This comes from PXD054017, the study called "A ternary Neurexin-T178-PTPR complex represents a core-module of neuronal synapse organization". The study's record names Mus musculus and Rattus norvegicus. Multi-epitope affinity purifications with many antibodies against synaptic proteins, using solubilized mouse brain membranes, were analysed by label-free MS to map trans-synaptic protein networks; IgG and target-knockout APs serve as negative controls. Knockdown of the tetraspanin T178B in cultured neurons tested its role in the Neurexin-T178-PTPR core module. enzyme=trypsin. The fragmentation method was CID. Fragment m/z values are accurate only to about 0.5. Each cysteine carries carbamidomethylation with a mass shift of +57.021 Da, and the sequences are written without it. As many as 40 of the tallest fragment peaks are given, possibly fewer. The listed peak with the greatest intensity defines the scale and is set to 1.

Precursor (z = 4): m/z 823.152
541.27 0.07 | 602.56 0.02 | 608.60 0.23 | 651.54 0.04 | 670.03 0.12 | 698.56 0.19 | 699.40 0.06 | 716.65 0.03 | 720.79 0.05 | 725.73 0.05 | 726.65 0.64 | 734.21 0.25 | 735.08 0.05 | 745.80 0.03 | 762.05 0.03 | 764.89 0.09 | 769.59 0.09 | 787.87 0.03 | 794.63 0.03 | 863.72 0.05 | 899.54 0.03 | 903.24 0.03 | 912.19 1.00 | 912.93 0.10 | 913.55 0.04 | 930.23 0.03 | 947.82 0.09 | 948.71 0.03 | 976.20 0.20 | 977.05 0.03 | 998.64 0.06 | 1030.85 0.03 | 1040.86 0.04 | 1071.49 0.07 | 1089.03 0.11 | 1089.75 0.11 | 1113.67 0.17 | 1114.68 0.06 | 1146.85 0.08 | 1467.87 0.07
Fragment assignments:
ion	m/z
y10	1071.49
y13^2 +PGL	670.03
y14^2 +G	698.56
y16^2 +AA	769.59
y18^2 +ST	863.72
y19^2 +P	912.19
y19^3	608.60
y20^2 +A	947.82
y21^2 +G	976.20
y23^2 +PE	1089.03
y23^3	726.65
y24^2 +D	1146.85
y24^3	764.89
b9	899.54
b10 +V	998.64
b11 +D	1113.67
b15	1467.87
b19^2	912.93
y15^2 or b15^2	734.21
b11 isotope	1114.68
ID: SLEKGPSLSVDPEGAPSTAAGPGLPHGEGSTACR (strong, 90%)
Modifications: only the fixed ones
Backbone bonds with an ion: 12 of 33
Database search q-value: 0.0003
Species: Mus musculus
Residues the ladder does not order: S1-S9, P12-E13, S17-T18, P22-L24, P25-R34